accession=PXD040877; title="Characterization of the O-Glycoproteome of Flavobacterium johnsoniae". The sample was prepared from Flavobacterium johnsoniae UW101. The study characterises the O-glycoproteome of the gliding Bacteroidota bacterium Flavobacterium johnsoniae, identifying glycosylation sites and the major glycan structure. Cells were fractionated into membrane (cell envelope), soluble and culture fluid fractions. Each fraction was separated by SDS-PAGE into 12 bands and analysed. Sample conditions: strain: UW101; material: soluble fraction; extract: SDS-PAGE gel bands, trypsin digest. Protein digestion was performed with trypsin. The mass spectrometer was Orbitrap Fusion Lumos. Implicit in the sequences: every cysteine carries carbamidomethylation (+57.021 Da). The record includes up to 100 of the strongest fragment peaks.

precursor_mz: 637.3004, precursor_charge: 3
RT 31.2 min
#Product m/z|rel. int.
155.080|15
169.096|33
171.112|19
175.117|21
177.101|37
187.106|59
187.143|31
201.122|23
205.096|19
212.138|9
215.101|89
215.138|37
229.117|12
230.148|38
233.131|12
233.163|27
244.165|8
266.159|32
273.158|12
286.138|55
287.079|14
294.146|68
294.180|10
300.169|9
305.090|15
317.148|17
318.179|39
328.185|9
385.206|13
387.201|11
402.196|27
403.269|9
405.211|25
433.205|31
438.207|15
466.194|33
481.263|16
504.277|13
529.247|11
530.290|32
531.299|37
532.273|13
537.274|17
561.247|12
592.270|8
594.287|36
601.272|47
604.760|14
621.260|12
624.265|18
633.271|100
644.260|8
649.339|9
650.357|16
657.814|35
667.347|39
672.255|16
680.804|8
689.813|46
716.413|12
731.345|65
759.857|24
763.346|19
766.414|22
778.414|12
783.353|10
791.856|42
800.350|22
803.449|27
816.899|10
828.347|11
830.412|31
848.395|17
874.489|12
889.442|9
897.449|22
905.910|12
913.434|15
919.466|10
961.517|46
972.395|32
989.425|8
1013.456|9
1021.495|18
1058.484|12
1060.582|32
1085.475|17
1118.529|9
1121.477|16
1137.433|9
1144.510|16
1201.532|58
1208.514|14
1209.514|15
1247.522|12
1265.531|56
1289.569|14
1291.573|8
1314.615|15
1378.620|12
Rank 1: VDLGFIGSCMVHKGDM[+15.9949]K
Match confidence: 99%
Modified residues: oxidation on M16
Intensity explained: 61%
Backbone bonds with an ion: 13 of 16
Protein: Aconitase (Fjoh_1951, A5FII7)
Residues: 748-764
Precursor neutral mass: 1908.879 Da
Ion assignments:
mz,ion
294.15,y2 +M[+15.9949]K
466.19,y4 +GD
594.29,y5 +K
731.35,y6 +H
830.41,y7 +V
1121.48,y9 +CM
561.25,y9²⁺
1208.51,y10 +S
604.76,y10²⁺
1265.53,y11 +G
633.27,y11²⁺
1378.62,y12 +I
689.81,y12²⁺
763.35,y13²⁺ +F
791.86,y14²⁺ +G
848.40,y15²⁺ +L
905.91,y16²⁺ +D
215.10,b2 +VD
328.19,b3 +L
385.21,b4 +G
532.27,b5 +F
230.15,y2-CH4SO
402.20,y4-CH4SO
530.29,y5-CH4SO
667.35,y6-CH4SO
766.41,y7-CH4SO
897.45,y8-CH4SO
529.25,y9-CH4SO²⁺
1144.51,y10-CH4SO
1201.53,y11-CH4SO
1247.52,y11-H2O
601.27,y11-CH4SO²⁺
624.27,y11-H2O²⁺
1314.62,y12-CH4SO
657.81,y12-CH4SO²⁺
680.80,y12-H2O²⁺
759.86,y14-CH4SO²⁺
187.11,a2
504.28,a5
286.14,internal DLG
287.08,internal GSC-H2O
305.09,internal GSC
318.18,internal LGF
405.21,internal FIGS
433.21,internal DLGF
438.21,internal HKGD
1209.51,y10 13C